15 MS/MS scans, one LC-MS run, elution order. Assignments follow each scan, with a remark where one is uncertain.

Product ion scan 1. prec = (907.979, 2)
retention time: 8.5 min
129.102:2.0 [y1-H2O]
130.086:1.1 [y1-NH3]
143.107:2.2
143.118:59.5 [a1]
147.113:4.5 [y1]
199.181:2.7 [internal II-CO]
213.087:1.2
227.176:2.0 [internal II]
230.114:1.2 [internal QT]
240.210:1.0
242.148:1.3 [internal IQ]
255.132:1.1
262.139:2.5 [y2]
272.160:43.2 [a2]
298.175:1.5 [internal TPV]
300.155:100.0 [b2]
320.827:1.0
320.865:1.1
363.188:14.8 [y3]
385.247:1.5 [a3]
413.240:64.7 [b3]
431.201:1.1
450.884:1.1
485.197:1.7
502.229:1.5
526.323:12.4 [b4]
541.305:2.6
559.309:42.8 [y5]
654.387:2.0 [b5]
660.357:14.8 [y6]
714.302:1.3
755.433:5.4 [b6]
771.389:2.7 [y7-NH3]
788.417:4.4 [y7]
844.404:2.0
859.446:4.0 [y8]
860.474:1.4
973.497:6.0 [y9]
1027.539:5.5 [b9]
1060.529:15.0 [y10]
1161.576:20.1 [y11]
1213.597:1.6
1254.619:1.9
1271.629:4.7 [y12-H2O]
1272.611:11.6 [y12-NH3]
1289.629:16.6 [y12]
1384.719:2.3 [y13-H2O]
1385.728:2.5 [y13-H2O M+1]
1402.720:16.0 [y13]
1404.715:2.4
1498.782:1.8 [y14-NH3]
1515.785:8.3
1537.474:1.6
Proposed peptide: [+57.0215]-IEIIQTSNAQTPVTDK [0.50]; or [+57.0215]-IEILQTSNAQTPVTDK [0.15]; or IE[+57.0215]IIQTSNAQTPVTDK [0.10]

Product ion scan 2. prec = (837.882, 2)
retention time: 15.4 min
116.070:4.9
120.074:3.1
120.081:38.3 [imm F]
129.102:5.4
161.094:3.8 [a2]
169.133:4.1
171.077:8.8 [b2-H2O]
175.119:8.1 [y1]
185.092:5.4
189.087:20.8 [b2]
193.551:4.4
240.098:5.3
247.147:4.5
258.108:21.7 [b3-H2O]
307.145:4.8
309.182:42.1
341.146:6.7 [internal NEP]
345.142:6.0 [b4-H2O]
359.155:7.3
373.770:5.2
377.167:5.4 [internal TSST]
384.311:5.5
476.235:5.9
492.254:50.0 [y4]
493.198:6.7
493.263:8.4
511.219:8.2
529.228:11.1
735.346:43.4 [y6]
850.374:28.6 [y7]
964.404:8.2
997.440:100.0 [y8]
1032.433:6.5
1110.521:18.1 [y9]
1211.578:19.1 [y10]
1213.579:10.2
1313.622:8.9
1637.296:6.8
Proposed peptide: STSSTTIFN[+0.9840]NEPGYR [0.98]
Modified residues: deamidation on N9; Bonds covered: 8 of 14

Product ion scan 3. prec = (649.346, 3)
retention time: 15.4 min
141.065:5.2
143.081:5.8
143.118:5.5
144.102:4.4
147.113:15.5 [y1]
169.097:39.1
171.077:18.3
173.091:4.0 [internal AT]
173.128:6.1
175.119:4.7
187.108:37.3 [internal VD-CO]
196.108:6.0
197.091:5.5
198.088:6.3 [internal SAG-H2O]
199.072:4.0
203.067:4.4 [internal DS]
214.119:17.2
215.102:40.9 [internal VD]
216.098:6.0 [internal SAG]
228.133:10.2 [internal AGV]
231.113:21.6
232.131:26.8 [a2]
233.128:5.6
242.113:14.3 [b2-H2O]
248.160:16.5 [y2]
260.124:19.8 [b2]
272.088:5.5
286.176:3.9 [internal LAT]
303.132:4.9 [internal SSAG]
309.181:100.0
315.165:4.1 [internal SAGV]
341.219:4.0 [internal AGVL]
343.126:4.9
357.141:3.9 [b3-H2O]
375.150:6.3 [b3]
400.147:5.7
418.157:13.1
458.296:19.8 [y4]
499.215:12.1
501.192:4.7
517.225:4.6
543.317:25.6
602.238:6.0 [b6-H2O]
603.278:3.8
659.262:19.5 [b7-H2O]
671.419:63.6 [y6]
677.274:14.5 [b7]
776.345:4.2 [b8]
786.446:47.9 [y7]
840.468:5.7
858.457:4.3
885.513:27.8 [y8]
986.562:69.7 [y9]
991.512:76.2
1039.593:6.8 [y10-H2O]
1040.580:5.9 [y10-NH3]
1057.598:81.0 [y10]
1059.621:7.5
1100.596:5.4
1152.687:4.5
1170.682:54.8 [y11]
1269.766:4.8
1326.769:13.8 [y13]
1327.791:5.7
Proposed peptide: [+57.0215]-TTDSSAGVLATVDGRPITK [0.75]

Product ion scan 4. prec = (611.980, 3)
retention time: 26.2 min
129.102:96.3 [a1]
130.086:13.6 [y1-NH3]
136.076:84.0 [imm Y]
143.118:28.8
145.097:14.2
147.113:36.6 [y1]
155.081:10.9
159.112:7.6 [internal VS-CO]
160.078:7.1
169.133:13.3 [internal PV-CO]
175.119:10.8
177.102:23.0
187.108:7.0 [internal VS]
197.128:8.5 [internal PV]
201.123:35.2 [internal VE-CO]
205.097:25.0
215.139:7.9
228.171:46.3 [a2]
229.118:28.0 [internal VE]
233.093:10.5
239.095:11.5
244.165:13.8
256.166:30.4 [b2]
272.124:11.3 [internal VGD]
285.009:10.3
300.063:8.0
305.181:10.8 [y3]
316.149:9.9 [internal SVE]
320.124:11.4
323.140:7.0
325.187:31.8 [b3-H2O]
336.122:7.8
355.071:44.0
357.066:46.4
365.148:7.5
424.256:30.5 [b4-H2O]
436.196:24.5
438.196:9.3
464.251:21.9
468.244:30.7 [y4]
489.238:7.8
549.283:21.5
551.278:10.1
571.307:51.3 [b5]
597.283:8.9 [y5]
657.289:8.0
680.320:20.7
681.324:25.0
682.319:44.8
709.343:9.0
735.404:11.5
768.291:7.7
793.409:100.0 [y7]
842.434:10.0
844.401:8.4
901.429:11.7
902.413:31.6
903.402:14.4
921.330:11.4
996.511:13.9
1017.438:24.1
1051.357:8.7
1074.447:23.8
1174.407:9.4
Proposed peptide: [+57.0215]-VVSVEVGDAQPVEYGTK [0.75]

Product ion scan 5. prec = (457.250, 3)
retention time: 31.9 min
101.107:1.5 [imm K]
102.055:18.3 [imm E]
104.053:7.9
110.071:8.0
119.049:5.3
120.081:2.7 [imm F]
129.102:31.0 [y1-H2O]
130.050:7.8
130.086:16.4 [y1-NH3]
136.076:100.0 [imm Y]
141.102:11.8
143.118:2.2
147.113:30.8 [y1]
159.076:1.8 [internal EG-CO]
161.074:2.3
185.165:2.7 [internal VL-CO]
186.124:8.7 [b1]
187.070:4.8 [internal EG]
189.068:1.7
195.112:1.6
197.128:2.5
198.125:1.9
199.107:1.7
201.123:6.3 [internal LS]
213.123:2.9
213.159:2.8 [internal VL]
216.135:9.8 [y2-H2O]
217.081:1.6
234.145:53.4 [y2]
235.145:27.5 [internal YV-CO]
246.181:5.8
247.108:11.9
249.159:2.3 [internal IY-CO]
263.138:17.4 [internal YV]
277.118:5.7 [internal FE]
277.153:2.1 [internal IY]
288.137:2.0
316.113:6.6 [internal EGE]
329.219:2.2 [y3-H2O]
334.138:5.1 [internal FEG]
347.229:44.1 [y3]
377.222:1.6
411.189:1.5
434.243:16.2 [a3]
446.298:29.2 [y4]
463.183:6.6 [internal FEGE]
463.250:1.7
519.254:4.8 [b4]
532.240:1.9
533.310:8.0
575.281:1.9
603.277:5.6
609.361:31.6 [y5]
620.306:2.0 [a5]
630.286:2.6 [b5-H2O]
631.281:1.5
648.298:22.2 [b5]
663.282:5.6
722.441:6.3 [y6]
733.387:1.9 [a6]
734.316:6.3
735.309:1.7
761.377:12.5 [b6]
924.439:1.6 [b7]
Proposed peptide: [+57.0215]-KFEGEIYVLSK [0.60]; or K[+57.0215]FEGEIYVLSK [0.10]

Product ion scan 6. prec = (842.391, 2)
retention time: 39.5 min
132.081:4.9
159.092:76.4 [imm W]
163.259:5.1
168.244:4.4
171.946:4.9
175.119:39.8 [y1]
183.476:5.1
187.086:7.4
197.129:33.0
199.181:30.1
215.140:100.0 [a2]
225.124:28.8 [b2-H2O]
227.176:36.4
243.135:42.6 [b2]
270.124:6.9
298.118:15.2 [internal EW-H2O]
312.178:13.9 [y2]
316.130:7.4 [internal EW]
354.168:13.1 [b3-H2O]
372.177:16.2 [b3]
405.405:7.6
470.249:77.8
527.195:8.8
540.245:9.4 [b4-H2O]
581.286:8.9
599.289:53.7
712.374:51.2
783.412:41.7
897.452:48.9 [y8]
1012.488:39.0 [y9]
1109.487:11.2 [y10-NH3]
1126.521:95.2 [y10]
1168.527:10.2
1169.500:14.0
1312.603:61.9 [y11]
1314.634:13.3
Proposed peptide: ELEWNDSALE[+57.0215]GAHR [0.60]; or ELEWNDSALEGAH[+57.0215]R [0.05]

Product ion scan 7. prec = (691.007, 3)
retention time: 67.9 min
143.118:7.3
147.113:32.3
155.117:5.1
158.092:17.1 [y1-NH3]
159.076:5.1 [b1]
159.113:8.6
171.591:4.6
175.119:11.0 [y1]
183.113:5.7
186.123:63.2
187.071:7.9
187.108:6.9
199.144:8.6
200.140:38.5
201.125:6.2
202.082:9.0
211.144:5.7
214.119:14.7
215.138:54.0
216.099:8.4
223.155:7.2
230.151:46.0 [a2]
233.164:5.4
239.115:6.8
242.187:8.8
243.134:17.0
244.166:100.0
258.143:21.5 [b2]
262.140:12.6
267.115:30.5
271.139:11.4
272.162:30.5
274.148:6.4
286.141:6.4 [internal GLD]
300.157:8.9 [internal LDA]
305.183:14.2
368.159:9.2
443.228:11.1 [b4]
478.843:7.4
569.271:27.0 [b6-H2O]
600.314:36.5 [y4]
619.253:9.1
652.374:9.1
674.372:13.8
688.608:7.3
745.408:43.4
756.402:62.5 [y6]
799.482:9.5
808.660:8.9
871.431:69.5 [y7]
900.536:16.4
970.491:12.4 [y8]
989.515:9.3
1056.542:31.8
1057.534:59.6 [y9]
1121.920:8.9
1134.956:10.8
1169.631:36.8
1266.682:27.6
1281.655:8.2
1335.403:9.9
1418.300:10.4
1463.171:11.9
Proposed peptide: [+57.0215]-TVGQSGLDAQSVDGVYYVR [0.60]

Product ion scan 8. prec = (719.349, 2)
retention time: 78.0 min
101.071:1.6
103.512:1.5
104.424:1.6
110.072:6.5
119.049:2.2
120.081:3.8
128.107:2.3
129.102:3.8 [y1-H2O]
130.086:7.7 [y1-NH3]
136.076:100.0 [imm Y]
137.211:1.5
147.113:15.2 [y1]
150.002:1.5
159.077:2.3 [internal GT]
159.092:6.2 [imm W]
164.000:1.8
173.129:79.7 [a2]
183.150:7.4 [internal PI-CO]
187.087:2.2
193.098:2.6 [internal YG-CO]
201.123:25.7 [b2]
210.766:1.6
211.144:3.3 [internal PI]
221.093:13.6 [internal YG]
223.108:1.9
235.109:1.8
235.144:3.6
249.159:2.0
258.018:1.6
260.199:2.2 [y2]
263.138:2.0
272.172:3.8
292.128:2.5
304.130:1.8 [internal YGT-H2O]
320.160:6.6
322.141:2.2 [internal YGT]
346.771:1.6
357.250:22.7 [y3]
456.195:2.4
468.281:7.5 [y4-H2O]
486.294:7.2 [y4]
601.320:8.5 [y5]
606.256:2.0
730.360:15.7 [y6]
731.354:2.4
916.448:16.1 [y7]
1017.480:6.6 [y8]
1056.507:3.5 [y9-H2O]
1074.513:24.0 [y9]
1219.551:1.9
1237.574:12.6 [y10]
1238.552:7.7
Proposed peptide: SLYGTWEDEPIK [0.70]; or SLYGTWEDEPLK [0.30]

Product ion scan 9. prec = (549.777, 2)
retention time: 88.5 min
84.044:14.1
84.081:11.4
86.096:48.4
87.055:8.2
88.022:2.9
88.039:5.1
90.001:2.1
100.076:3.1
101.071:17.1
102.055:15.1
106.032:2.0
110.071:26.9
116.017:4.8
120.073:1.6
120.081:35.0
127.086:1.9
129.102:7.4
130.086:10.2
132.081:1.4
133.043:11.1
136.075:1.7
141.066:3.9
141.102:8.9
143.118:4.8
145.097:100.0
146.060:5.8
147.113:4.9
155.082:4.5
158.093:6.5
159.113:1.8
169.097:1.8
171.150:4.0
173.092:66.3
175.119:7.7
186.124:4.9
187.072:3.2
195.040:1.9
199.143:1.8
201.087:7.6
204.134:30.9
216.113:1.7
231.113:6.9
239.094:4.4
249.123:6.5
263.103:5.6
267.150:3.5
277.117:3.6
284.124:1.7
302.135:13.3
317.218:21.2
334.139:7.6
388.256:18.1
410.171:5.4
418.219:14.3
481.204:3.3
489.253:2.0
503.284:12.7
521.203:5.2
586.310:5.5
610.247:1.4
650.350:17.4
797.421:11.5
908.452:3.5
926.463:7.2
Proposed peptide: not identified

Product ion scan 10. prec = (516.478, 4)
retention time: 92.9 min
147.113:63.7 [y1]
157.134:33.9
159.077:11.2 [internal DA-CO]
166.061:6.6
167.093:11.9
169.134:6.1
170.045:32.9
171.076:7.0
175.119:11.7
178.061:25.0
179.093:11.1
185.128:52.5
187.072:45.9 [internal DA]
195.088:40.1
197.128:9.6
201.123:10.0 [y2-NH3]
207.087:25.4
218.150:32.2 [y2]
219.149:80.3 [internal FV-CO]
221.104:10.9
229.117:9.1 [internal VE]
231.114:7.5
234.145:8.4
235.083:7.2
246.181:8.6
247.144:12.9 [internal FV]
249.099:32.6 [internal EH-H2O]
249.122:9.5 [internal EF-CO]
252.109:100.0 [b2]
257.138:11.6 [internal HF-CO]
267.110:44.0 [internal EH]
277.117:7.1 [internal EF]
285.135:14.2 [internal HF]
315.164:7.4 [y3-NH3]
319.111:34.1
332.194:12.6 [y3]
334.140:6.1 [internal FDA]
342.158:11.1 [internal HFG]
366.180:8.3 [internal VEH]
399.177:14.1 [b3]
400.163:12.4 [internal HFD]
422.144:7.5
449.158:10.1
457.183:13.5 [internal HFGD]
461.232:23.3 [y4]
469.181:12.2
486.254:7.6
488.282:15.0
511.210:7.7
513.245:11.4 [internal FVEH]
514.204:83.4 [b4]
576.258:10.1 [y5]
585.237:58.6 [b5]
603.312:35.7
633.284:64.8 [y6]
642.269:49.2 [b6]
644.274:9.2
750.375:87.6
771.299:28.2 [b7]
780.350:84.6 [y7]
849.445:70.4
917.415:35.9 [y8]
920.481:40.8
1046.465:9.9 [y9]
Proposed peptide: [+57.0215]-GHFDAGEFVEHFGDENAK [0.65]; or GH[+57.0215]FDAGEFVEHFGDENAK [0.05]

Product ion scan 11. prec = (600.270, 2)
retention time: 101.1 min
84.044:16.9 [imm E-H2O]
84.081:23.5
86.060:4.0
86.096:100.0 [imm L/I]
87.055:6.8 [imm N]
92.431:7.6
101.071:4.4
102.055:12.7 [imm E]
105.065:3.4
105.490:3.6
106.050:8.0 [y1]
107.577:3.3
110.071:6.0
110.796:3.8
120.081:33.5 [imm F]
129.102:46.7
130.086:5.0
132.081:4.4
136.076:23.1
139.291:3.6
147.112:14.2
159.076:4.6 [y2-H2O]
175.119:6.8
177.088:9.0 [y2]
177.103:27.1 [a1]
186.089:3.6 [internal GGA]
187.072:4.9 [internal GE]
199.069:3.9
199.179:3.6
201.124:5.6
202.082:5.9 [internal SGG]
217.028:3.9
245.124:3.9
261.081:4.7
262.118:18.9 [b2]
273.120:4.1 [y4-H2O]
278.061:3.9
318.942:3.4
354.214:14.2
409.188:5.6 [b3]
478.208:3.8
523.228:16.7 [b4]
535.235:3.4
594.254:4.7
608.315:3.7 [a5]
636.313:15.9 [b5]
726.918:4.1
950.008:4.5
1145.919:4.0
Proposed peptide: [+57.0215]-FGFNIGESGGAS [0.75]

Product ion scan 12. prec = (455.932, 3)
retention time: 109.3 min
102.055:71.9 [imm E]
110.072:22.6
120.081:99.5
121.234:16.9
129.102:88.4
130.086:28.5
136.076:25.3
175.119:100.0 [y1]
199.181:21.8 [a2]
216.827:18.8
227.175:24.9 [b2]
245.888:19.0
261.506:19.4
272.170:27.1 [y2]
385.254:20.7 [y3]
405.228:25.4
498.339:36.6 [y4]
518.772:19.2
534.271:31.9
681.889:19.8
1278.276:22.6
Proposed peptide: ILEVPEGELLPR at M+1 [0.90]
Modified residues: none; Bonds covered: 5 of 11

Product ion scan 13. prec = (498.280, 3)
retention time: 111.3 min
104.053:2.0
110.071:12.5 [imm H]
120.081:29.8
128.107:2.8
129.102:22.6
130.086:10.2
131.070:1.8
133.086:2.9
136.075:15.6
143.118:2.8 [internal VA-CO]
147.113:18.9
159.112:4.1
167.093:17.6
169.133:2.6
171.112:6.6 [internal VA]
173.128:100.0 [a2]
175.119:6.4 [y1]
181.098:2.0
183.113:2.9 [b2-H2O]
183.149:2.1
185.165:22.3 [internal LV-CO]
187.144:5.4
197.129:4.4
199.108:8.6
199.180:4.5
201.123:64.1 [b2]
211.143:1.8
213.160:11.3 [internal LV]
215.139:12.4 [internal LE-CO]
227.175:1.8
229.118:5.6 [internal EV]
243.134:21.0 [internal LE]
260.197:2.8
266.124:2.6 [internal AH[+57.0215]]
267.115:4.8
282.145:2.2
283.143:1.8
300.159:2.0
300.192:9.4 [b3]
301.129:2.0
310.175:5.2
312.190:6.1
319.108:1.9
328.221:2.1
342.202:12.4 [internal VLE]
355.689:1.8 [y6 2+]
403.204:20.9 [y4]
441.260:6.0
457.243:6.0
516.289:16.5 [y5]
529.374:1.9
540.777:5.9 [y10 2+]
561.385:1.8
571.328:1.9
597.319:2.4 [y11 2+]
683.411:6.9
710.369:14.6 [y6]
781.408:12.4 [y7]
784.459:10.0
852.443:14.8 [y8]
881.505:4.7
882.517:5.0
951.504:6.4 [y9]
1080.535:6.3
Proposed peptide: SLVLEVAAH[+57.0215]LGGNR [0.90]
Modified residues: carbamidomethylation on H9; Bonds covered: 10 of 13; Taxon: Helicobacter pylori

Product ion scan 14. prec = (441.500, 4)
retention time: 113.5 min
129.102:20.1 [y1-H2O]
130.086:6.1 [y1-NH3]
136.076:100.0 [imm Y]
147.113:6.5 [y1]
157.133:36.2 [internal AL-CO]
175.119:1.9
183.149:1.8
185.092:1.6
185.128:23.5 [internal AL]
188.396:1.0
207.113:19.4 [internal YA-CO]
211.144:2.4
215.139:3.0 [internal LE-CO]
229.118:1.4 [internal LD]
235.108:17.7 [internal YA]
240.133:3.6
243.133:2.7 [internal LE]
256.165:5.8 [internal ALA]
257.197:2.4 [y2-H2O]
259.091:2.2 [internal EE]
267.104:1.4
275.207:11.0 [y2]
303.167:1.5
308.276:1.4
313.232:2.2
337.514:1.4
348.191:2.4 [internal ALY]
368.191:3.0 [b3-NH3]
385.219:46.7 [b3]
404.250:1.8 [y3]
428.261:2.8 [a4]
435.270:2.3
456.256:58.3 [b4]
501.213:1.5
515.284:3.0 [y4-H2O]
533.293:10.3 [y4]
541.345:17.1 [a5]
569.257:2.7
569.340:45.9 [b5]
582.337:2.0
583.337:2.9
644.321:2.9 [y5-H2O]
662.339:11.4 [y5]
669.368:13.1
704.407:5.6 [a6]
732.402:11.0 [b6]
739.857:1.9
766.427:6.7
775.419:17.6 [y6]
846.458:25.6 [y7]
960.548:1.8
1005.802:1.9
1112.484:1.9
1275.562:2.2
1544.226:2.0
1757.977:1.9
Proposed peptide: RLDALYALALEEEKK at M+1 [0.99]
Modified residues: none; Bonds covered: 11 of 14

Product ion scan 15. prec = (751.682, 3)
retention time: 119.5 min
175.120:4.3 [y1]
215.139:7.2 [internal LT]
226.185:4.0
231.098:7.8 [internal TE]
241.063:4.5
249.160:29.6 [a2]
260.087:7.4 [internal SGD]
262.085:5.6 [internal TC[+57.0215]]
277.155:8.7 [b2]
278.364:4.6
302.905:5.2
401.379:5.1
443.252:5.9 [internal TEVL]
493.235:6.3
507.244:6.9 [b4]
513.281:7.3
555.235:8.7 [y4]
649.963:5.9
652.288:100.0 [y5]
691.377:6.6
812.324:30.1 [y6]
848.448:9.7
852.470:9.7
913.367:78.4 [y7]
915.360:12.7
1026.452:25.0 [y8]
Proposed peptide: IYTEVLTSGDM[+15.9949]ITC[+57.0215]PYC[+57.0215]GR at M+1 [0.90]
Modified residues: oxidation on M11, carbamidomethylation on C14 and carbamidomethylation on C17; Bonds covered: 8 of 18

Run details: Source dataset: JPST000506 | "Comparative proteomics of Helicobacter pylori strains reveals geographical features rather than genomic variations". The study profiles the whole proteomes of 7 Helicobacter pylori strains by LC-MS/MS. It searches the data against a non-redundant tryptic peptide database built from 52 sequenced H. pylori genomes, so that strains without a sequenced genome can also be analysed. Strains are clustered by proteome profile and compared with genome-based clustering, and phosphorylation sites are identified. The sample: organism: Helicobacter pylori. The proteins had been digested by trypsin.